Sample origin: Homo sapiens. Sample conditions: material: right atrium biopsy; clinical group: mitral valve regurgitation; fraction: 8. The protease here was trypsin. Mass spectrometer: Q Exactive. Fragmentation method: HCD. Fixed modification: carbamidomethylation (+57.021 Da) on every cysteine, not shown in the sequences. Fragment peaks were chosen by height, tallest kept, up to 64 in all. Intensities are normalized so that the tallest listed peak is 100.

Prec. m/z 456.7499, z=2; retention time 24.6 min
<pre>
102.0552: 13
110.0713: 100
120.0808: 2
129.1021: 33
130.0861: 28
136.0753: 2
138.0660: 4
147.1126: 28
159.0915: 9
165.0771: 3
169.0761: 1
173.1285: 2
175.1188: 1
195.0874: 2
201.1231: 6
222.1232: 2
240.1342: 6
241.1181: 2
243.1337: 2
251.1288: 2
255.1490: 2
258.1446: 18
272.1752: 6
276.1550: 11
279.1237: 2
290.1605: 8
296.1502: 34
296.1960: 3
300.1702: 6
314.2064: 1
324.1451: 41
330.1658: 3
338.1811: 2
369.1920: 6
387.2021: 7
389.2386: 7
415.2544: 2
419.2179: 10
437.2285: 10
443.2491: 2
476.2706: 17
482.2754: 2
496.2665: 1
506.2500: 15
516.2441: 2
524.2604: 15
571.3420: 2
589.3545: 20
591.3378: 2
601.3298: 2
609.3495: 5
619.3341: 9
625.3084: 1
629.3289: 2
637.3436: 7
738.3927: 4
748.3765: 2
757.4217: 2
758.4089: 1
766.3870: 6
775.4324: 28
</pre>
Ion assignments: 102.0552 -> imm(E), 110.0713 -> imm(H), 129.1021 -> y1-H2O, 130.0861 -> y1-NH3, 147.1126 -> y1, 159.0915 -> imm(W), 173.1285 -> int. LS-CO, 201.1231 -> int. LS, 243.1337 -> int. LE, 258.1446 -> y2-H2O, 272.1752 -> int. WL-CO, 276.1550 -> y2, 296.1502 -> a2, 296.1960 -> int. LSL-H2O, 300.1702 -> int. WL, 314.2064 -> int. LSL, 324.1451 -> b2, 330.1658 -> int. SLE, 369.1920 -> int. WLS-H2O, 387.2021 -> int. WLS, 389.2386 -> y3, 419.2179 -> b3-H2O, 437.2285 -> b3, 443.2491 -> int. LSLE, 476.2706 -> y4, 496.2665 -> a4, 506.2500 -> b4-H2O, 524.2604 -> b4, 571.3420 -> y5-H2O, 589.3545 -> y5, 609.3495 -> a5, 619.3341 -> b5-H2O, 637.3436 -> b5, 738.3927 -> a6, 748.3765 -> b6-H2O, 757.4217 -> y6-H2O, 758.4089 -> y6-NH3, 766.3870 -> b6, 775.4324 -> y6
Proposed sequence: HWLSLEK, probability 99%
Modified residues: none
Chemical formula: C43H65N11O11
Precursor error: -1.4 ppm
Cleavages seen: 6 of 6
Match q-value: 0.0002
Protein match: DnaJ homolog subfamily A member 4 (DNAJA4, Q8WW22)
Residues: 333-339
Neutral mass: 911.485 Da